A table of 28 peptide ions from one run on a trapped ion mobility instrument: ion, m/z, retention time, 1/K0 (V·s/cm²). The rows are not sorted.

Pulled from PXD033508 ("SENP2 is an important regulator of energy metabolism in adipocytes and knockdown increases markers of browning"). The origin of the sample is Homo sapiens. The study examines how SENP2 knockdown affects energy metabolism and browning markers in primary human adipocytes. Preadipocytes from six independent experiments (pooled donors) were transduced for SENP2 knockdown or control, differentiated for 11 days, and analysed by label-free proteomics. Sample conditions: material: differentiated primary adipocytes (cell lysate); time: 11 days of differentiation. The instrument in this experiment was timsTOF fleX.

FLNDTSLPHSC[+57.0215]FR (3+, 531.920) RT 29.3 min; 1/K0 = 0.839
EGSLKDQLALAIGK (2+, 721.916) RT 39.1 min; 1/K0 = 0.994
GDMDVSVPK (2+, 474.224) RT 12.4 min; 1/K0 = 0.791
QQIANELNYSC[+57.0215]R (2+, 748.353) RT 19.0 min; 1/K0 = 0.979
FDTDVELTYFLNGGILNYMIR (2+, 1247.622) RT 80.7 min; 1/K0 = 1.292
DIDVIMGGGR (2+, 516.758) RT 30.0 min; 1/K0 = 0.814
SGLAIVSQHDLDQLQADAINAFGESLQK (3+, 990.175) RT 79.0 min; 1/K0 = 1.054
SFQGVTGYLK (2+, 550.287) RT 33.6 min; 1/K0 = 0.854
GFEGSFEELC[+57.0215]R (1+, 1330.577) RT 37.6 min; 1/K0 = 1.540
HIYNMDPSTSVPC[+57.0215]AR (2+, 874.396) RT 18.2 min; 1/K0 = 1.039
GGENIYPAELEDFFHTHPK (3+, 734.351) RT 55.3 min; 1/K0 = 0.881
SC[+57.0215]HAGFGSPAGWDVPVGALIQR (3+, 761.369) RT 56.0 min; 1/K0 = 0.892
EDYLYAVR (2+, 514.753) RT 27.5 min; 1/K0 = 0.851
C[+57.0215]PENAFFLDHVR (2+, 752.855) RT 35.6 min; 1/K0 = 1.046
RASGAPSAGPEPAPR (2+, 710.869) RT 4.8 min; 1/K0 = 0.936
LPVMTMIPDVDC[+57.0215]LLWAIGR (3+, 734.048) RT 80.8 min; 1/K0 = 0.941
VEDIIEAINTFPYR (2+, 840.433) RT 70.9 min; 1/K0 = 1.036
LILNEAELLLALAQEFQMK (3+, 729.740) RT 80.9 min; 1/K0 = 0.994
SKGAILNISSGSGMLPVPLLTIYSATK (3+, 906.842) RT 78.4 min; 1/K0 = 0.987
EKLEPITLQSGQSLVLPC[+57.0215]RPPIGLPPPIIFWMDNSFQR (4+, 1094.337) RT 79.7 min; 1/K0 = 1.065
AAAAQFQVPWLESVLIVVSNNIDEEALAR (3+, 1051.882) RT 81.5 min; 1/K0 = 1.061
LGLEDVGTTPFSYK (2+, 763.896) RT 48.4 min; 1/K0 = 0.999
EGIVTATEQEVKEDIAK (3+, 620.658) RT 44.5 min; 1/K0 = 0.848
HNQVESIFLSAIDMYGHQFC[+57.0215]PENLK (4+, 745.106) RT 78.9 min; 1/K0 = 0.937
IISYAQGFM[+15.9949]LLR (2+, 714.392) RT 55.5 min; 1/K0 = 0.969
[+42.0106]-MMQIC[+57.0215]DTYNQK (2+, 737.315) RT 40.3 min; 1/K0 = 0.986
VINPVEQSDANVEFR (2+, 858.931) RT 31.1 min; 1/K0 = 1.040
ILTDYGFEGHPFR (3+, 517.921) RT 36.7 min; 1/K0 = 0.811